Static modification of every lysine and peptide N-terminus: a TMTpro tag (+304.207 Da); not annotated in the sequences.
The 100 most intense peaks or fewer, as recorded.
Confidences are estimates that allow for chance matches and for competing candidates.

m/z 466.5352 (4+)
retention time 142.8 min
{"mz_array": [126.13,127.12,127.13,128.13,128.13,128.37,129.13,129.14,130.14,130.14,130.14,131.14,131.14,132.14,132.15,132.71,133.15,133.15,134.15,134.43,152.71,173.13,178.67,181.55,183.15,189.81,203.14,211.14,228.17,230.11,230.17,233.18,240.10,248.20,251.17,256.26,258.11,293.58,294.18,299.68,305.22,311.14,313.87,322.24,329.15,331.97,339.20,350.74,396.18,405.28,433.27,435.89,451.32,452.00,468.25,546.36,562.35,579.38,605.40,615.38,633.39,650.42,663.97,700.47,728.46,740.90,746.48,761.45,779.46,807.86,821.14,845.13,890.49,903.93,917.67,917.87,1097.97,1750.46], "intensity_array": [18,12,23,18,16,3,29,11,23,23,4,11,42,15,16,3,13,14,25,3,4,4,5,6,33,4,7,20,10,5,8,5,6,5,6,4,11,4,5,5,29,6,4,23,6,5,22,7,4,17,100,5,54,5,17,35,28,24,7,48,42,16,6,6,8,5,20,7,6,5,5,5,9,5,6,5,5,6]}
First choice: QLSLPLQEAQK (prob. 99%)
Calculated monoisotopic mass: 1862.1122 Da
Explained intensity: 81%
Bond coverage: 8 of 10
Order not shown by the fragments: P5-Q7
Annotated peaks: {"126.13": "reporter ion", "127.12": "reporter ion", "127.13": "reporter ion", "128.13": "reporter ion", "128.13": "reporter ion", "129.13": "reporter ion", "129.14": "reporter ion", "130.14": "reporter ion", "130.14": "reporter ion", "130.14": "reporter ion", "131.14": "reporter ion", "131.14": "reporter ion", "132.14": "reporter ion", "132.15": "reporter ion", "133.15": "reporter ion", "133.15": "reporter ion", "134.15": "reporter ion", "183.15": "internal-LP-CO", "211.14": "internal-LP", "230.11": "internal-QE-CO", "240.10": "internal-QE-H2O", "258.11": "internal-QE", "305.22": "tag ion", "311.14": "internal-QEA-H2O", "329.15": "internal-QEA", "339.20": "internal-PLQ", "405.28": "a1", "433.27": "b1", "451.32": "y1", "468.25": "internal-PLQE", "546.36": "b2", "562.35": "y2-NH3", "579.38": "y2", "605.40": "a3", "615.38": "b3-H2O", "633.39": "b3", "650.42": "y3", "728.46": "b4-H2O", "746.48": "b4", "761.45": "y4-H2O", "779.46": "y4", "890.49": "y5-NH3"}

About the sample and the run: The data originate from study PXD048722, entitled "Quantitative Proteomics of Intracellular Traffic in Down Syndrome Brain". Taxon: Mus musculus. The sample: strain: Ts65Dn x B6C3F1 offspring; material: cerebral cortex synaptic fraction; extract: Triton-insoluble synaptic fraction. The peptides result from digestion with trypsin. Instrument | Orbitrap Fusion.